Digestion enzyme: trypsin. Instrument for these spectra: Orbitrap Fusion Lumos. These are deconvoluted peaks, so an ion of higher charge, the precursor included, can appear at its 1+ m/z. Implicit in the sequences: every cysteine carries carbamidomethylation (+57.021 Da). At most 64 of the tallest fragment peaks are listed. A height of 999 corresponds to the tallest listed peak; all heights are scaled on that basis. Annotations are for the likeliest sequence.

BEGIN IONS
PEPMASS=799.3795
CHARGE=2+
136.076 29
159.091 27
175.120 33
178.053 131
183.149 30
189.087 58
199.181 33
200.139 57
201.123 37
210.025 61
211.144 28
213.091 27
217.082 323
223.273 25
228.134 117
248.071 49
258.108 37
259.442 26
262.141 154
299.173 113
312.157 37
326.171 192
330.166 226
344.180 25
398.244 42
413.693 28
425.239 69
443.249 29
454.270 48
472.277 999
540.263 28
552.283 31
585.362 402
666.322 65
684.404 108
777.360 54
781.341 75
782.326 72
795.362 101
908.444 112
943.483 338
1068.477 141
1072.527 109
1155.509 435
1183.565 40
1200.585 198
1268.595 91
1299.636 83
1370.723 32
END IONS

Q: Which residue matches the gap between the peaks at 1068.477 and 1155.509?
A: A gap of 87.032 fits serine (S), residue mass 87.032.

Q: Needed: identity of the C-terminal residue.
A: K, that is, lysine.

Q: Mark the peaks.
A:
m/z 552.283: y5
m/z 666.322: y6 +N
m/z 795.362: y7 +E
m/z 908.444: y8 +I
m/z 1068.477: y9 +C
m/z 1155.509: y10 +S
m/z 1268.595: y11 +I
m/z 217.082: b2 +SE
m/z 330.166: b3 +L
m/z 443.249: b4 +I
m/z 200.139: y2-H2O
m/z 201.123: y2-NH3
m/z 777.360: y7-H2O
m/z 312.157: b3-H2O
m/z 425.239: b4-H2O
m/z 189.087: a2
m/z 136.076: Y immonium

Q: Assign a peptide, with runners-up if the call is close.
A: SELISCIENGNYAK - secure, 99%